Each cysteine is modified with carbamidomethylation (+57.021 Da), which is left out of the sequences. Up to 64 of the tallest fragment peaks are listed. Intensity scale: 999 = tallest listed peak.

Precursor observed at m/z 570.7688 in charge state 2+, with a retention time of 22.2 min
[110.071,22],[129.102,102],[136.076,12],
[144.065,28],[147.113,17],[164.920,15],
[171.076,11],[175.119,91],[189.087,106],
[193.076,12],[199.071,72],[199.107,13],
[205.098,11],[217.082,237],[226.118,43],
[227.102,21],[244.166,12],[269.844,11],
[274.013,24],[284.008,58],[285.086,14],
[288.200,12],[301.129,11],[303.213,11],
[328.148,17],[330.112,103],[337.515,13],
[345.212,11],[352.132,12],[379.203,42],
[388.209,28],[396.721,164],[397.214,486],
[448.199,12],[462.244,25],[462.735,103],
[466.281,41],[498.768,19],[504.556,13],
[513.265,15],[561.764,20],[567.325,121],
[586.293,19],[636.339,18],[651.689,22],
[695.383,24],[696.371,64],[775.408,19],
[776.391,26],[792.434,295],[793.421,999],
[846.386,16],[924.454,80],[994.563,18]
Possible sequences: {"DTMPQ(deam)TYKR": 0.90}
Chemical formula: C48H77N13O17S
Matched intensity: 70%
Measured neutral mass: 1139.523 Da
Order not fixed by the main ion series: none
Peak assignments: 175.119 = y1, 303.213 = y2, 466.281 = y3, 567.325 = y4, 696.371 = y5, 793.421 = y6, 397.214 = y6^2, 924.454 = y7, 462.735 = y7^2, 513.265 = y8^2, 217.082 = b2, 775.408 = y6-H2O, 776.391 = y6-NH3, 388.209 = y6-H2O^2, 199.071 = b2-H2O, 330.112 = b3-H2O, 189.087 = a2, 561.764 = parent-H2O^2, 199.107 = internal-PQ(deam)-CO, 227.102 = internal-PQ(deam), 328.148 = internal-PQ(deam)T, 136.076 = imm Y

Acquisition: Sample origin: Homo sapiens. Enzymatic digestion was performed using trypsin. Note that fragmentation was by HCD.